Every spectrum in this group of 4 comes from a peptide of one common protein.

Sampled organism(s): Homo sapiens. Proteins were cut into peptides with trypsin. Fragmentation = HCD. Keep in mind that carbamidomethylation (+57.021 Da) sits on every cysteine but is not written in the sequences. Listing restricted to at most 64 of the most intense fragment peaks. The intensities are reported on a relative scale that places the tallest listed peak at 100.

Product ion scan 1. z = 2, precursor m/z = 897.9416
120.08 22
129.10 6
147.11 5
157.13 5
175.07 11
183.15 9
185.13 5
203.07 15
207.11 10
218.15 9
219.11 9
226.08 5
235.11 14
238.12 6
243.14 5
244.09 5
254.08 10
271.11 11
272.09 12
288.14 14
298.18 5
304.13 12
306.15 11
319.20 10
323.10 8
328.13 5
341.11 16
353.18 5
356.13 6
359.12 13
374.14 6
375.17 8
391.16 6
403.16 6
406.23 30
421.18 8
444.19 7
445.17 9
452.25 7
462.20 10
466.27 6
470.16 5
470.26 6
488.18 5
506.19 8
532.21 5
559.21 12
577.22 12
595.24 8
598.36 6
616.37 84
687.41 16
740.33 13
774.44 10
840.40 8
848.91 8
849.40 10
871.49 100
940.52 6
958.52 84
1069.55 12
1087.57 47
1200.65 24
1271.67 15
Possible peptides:
1. DSSSFALESPSAPISTAK | 99%
Fragment matches:
  120.08 imm. F
  129.10 y1-H2O
  147.11 y1
  157.13 int AL-CO
  175.07 a2
  185.13 int AL
  203.07 b2
  207.11 int SF-CO
  218.15 y2
  219.11 int FA
  235.11 int SF
  243.14 int LE
  272.09 b3-H2O
  288.14 int SFA-H2O
  298.18 int PIS
  306.15 int SFA
  319.20 y3
  353.18 int PSAP
  359.12 b4-H2O
  406.23 y4
  466.27 int PSAPI
  506.19 b5-H2O
  577.22 b6-H2O
  595.24 b6
  598.36 y6-H2O
  616.37 y6
  687.41 y7
  774.44 y8
  871.49 y9
  940.52 y10-H2O
  958.52 y10
  1069.55 y11-H2O
  1087.57 y11
  1200.65 y12

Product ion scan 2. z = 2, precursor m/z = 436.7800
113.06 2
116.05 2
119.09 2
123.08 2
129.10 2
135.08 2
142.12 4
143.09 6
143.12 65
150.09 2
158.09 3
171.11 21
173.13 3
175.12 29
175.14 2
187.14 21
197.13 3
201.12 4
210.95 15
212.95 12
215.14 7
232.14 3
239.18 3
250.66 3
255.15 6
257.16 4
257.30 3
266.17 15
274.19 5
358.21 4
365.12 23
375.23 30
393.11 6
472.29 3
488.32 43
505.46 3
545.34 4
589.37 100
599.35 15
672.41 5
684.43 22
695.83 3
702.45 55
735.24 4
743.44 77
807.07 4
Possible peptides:
1. GLLTLTVR | 90%
Fragment matches:
  143.12 a2
  158.09 y1-NH3
  171.11 b2
  173.13 int TV-CO
  175.12 y1
  187.14 int LT-CO
  197.13 int LT-H2O
  201.12 int TV
  215.14 int LT
  257.16 y2-NH3
  274.19 y2
  358.21 y3-NH3
  375.23 y3
  488.32 y4
  589.37 y5
  702.45 y6

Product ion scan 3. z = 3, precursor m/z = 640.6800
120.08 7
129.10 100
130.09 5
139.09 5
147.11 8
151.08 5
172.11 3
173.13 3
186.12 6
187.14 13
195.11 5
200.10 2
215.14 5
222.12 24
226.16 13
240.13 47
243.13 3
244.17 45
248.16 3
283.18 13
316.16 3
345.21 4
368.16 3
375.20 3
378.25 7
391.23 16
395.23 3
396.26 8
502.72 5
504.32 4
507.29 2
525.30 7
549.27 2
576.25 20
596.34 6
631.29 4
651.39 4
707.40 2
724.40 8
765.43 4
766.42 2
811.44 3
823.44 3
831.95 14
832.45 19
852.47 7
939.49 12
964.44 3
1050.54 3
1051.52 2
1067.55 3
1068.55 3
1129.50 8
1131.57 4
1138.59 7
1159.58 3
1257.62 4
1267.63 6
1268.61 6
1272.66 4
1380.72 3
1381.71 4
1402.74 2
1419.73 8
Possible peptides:
1. EKPGKLEAQSSNFLFPK | 99%
Fragment matches:
  120.08 imm. F
  129.10 y1-H2O
  130.09 y1-NH3
  147.11 y1
  226.16 y2-H2O
  240.13 b2-H2O
  244.17 y2
  283.18 int KPG
  375.20 int NFL
  391.23 y3
  396.26 int PGKL
  504.32 y4
  525.30 int PGKLE
  596.34 int PGKLEA
  651.39 y5
  765.43 y6
  823.44 y15-NH3^2
  831.95 y15^2
  832.45 y15^2 M+1
  852.47 y7
  939.49 y8
  1050.54 y9-NH3
  1067.55 y9
  1068.55 y9 M+1
  1138.59 y10
  1267.63 y11
  1380.72 y12
  1381.71 y12 M+1

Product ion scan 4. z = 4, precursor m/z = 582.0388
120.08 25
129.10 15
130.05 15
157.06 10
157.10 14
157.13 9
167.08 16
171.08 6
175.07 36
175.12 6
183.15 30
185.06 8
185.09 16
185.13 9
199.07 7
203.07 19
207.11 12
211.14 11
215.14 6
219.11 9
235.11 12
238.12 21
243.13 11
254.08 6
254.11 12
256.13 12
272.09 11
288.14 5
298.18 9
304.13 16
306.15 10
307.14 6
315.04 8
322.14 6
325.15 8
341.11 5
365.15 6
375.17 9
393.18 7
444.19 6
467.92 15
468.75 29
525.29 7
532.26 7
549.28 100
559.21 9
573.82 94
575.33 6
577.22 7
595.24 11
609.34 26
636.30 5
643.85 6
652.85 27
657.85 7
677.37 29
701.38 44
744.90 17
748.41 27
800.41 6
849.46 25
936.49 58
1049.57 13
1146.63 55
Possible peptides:
1. DSSSFALESPSAPISTAKPNYR | 99%
Fragment matches:
  120.08 imm. F
  157.10 int SP-CO
  157.13 int AL-CO
  167.08 int SP-H2O
  175.07 a2
  175.12 y1
  183.15 int PI-CO
  185.06 b2-H2O
  185.09 int SP
  185.13 int AL
  203.07 b2
  207.11 int SF-CO
  211.14 int PI
  215.14 int LE-CO
  219.11 int FA
  235.11 int SF
  238.12 int PSA-H2O
  243.13 int LE
  256.13 int PSA
  272.09 b3-H2O
  288.14 int SFA-H2O
  298.18 int PIS
  304.13 int SSF-H2O
  306.15 int SFA
  322.14 int SSF
  375.17 int PNY
  393.18 int SSFA
  467.92 y13^3
  468.75 y8^2
  525.29 y9^2
  532.26 y4-NH3
  549.28 y4
  573.82 y10^2
  595.24 b6
  609.34 y11^2
  643.85 y12-H2O^2
  652.85 y12^2
  677.37 y5
  701.38 y13^2
  744.90 y14^2
  748.41 y6
  800.41 y15-H2O^2
  849.46 y7
  936.49 y8
  1049.57 y9
  1146.63 y10

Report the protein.
Pro-interleukin-16 (IL16, Q14005).

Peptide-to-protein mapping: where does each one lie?
EKPGKLEAQSSNFLFPK (113-129), GLLTLTVR (293-300), DSSSFALESPSAPISTAK (330-347), DSSSFALESPSAPISTAKPNYR (330-351).

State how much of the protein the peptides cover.
Sequence coverage: 47/1332 residues, 4%.